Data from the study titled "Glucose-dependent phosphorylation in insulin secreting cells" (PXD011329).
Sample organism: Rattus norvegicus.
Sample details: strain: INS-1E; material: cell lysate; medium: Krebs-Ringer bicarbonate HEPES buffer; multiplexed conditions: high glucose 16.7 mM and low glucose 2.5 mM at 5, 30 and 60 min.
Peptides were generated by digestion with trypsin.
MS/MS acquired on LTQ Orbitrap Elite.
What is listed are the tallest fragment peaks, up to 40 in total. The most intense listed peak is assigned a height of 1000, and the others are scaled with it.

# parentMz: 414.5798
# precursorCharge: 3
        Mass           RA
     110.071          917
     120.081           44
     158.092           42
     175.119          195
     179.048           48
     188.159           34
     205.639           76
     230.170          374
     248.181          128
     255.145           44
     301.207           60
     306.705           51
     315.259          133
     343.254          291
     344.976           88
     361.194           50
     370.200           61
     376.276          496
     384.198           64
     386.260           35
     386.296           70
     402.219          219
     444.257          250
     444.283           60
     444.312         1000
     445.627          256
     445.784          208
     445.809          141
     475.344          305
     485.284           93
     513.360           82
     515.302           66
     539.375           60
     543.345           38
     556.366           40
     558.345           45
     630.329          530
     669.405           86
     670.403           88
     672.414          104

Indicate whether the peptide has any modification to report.
Yes. On the peptide: a TMT 6/10/11-plex tag on the N-terminus and a TMT 6/10/11-plex tag on K7.

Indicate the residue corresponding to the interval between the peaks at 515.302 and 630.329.
The spacing comes out at 115.027. That corresponds to aspartate (D), residue mass 115.027.

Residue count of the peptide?
The peptide has 7 residues.

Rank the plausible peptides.
[+229.1629]-GDIDHVK[+229.1629] (prob. 99%)

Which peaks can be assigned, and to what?
110.071 -> imm(H) | 630.329 -> b4 | 376.276 -> y1 | 230.170 -> whole tag | 475.344 -> y2 | 402.219 -> b2 | 515.302 -> b3 | 384.198 -> b5^2+ | 306.705 -> y3^2+

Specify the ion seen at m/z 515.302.
The signal at m/z 515.302 is annotated b3: the first 3 residues (GDI), charge 1+.